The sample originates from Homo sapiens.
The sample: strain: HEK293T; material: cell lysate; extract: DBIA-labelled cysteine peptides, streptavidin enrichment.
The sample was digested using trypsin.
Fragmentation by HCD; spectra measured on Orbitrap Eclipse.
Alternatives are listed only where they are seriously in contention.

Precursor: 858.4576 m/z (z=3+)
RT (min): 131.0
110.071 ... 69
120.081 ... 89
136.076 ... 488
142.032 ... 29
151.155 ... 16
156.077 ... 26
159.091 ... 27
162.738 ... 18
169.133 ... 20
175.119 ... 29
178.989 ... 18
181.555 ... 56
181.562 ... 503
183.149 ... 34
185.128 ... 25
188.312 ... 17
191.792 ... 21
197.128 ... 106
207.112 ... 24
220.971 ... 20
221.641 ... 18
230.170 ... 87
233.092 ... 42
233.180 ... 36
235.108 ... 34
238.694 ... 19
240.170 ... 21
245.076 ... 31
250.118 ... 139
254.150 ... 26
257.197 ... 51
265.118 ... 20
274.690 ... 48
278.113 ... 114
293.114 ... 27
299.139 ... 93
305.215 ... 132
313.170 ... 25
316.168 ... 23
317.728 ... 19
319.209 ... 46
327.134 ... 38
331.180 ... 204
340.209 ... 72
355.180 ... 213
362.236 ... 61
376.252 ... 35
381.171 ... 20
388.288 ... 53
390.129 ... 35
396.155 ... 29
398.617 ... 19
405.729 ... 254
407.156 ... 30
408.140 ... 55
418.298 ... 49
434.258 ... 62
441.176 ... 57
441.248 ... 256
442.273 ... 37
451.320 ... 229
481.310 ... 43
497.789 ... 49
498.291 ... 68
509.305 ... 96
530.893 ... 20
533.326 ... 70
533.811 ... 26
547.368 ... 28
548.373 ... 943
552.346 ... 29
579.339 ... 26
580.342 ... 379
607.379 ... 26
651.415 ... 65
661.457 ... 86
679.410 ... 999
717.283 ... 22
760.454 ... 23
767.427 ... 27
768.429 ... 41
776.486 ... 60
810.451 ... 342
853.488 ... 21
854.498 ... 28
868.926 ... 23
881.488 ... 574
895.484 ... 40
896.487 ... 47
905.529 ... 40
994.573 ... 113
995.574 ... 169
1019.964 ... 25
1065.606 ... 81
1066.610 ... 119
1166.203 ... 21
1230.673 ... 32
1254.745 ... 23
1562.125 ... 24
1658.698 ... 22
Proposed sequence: (+304.21)-GFAVMALAYYNYEDLPK(+304.21) (confidence 0.99)
Formula: C109[13C]14H183N21[15N]4O32S; Mass error: -0.9 ppm; Intensity explained: 60%; Bond coverage: 13 of 16; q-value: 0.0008; Residues whose order the peaks leave open: Y9-Y12
Annotated peaks: 120.081 -> imm. F | 136.076 -> imm. Y | 185.128 -> internal AL | 207.112 -> internal AY-CO | 235.108 -> internal AY | 245.076 -> internal ED | 250.118 -> internal YN-CO | 265.118 -> internal YE-CO | 274.690 -> y2++ | 278.113 -> internal YN | 293.114 -> internal YE | 299.139 -> internal YY-CO | 305.215 -> tag ion | 316.168 -> internal MAL | 327.134 -> internal YY | 362.236 -> b1 | 390.129 -> internal YED-H2O | 407.156 -> internal NYE | 408.140 -> internal YED | 441.176 -> internal YYN | 451.320 -> y1 | 481.310 -> a2 | 509.305 -> b2 | 548.373 -> y2 | 552.346 -> a3 | 580.342 -> b3 | 651.415 -> a4 | 661.457 -> y3 | 679.410 -> b4 | 776.486 -> y4 | 810.451 -> b5 | 853.488 -> a6 | 881.488 -> b6 | 905.529 -> y5 | 994.573 -> b7 | 1065.606 -> b8